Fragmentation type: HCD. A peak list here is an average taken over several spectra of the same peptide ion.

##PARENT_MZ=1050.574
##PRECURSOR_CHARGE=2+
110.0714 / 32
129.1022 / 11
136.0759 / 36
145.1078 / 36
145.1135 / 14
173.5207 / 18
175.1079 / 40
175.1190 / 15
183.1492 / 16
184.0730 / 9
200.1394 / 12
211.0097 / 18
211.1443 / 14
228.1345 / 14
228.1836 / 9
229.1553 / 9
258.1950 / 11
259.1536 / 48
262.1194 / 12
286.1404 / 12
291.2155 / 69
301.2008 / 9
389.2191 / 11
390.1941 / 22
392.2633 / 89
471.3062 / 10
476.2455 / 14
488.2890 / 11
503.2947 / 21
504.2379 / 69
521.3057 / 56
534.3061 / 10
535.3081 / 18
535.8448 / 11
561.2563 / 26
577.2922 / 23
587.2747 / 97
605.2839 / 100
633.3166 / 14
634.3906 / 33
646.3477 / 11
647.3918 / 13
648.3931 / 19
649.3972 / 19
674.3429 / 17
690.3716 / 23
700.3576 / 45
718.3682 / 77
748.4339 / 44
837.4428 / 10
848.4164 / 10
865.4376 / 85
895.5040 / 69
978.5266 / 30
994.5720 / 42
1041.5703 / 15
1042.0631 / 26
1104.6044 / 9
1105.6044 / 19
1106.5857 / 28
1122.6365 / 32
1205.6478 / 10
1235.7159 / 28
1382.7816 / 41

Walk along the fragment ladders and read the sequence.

With a charge of 2+, the precursor at m/z 1050.574 amounts to 2099.133 Da as a neutral molecule.

y ladder, starting at 19.018 for water plus a proton, read from the C-terminus:
y1 291.2155: +272.1977 = K(+144.10)
y2 392.2633: +101.0478 = T
y3 521.3057: +129.0424 = E
y4 634.3906: +113.0849 = L/I
y5 748.4339: +114.0433 = N
y6 895.5040: +147.0701 = F
y7 994.5720: +99.0680 = V
y8 1122.6365: +128.0645 = Q
y9 1235.7159: +113.0794 = L/I
y10 1382.7816: +147.0657 = F
Subtract the last y ion from the whole peptide (MH+): 717.36 = a gap of unknown composition

b series, N-terminal end first, starting from the mass of a proton (1.007):
b1 259.1536: +258.1463 = N with the terminal +144.10
b2 390.1941: +131.0405 = M
b3 504.2379: +114.0438 = N
b4 605.2839: +101.0460 = T
b5 718.3682: +113.0843 = L/I
b6 865.4376: +147.0694 = F
b7 978.5266: +113.0890 = L/I
b8 1106.5857: +128.0591 = Q
b9 1205.6478: +99.0621 = V

Match = [+144.1021]-NMNTIFLQVFNIETK[+144.1021], mass (calc.) = 2099.133 Da. Note that the steps do not separate L from I.

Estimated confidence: 0.99
Peak labels: 145.1078 -> cleaved tag; 200.1394 -> int. QV-CO; 228.1345 -> int. QV; 259.1536 -> b(1)+; 262.1194 -> int. FN; 291.2155 -> y(1)+; 389.2191 -> int. FLQ; 390.1941 -> b(2)+; 392.2633 -> y(2)+; 476.2455 -> a(3)+; 488.2890 -> int. FLQV; 503.2947 -> y(3)-H2O+; 504.2379 -> b(3)+; 521.3057 -> y(3)+; 577.2922 -> a(4)+; 587.2747 -> b(4)-H2O+; 605.2839 -> b(4)+; 634.3906 -> y(4)+; 690.3716 -> a(5)+; 700.3576 -> b(5)-H2O+; 718.3682 -> b(5)+; 748.4339 -> y(5)+; 837.4428 -> a(6)+; 848.4164 -> b(6)-NH3+; 865.4376 -> b(6)+; 895.5040 -> y(6)+; 978.5266 -> b(7)+; 994.5720 -> y(7)+; 1041.5703 -> prec-H2O++; 1042.0631 -> prec-NH3++; 1105.6044 -> y(8)-NH3+; 1106.5857 -> b(8)+; 1122.6365 -> y(8)+; 1205.6478 -> b(9)+; 1235.7159 -> y(9)+; 1382.7816 -> y(10)+